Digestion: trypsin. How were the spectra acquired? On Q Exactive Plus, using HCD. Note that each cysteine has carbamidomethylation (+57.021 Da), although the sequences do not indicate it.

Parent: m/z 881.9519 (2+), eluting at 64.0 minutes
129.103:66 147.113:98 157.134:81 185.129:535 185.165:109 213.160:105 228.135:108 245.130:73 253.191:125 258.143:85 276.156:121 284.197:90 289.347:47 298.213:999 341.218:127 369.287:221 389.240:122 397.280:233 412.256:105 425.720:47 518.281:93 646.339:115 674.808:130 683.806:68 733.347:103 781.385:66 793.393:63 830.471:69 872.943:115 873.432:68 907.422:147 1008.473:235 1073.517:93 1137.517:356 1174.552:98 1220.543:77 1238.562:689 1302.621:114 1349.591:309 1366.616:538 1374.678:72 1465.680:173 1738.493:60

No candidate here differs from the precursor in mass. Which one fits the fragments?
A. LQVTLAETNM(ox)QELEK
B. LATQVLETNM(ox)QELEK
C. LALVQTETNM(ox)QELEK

Candidate C, LALVQTETNM(ox)QELEK. Matched ions (b and y): 10 for A, 10 for B and 17 for C.

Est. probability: 0.99
Matched peaks: {"129.10": "y1-H2O", "147.11": "y1", "157.13": "a2", "185.13": "b2", "185.17": "int(LV-CO)", "213.16": "int(LV)", "228.14": "int(VQ)", "258.14": "y2-H2O", "276.16": "y2", "284.20": "int(ALV)", "298.21": "b3", "341.22": "int(LVQ)", "369.29": "a4", "389.24": "y3", "397.28": "b4", "412.26": "int(ALVQ)", "518.28": "y4", "646.34": "y5", "674.81": "y11-H2O 2+", "683.81": "y11 2+", "733.35": "y12 2+", "781.39": "y13-NH3 2+", "872.94": "parent-H2O 2+", "873.43": "parent-NH3 2+", "907.42": "y7", "1008.47": "y8", "1073.52": "y9-CH4SO", "1137.52": "y9", "1220.54": "y10-H2O", "1238.56": "y10", "1302.62": "y11-CH4SO", "1349.59": "y11-NH3", "1366.62": "y11", "1374.68": "b12", "1465.68": "y12"}